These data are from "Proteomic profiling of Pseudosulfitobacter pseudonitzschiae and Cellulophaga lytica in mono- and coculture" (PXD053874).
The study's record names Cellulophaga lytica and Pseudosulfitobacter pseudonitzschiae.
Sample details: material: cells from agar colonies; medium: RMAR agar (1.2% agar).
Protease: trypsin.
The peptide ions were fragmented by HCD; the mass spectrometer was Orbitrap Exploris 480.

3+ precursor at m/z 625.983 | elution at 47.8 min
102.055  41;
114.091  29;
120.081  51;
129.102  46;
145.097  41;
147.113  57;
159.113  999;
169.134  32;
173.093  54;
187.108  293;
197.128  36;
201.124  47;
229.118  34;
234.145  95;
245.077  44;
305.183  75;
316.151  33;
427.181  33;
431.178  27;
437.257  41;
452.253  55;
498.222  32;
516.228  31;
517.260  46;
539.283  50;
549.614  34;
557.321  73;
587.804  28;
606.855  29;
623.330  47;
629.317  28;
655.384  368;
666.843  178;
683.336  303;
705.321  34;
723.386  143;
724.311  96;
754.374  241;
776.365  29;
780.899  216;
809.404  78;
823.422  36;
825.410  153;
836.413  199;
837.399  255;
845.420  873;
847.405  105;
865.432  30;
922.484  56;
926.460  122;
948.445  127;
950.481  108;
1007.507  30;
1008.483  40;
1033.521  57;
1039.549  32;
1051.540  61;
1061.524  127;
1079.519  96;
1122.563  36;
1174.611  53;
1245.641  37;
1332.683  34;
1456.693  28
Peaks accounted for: nothing assigned
Sequence: no confident match
Neutral mass: 1874.927 Da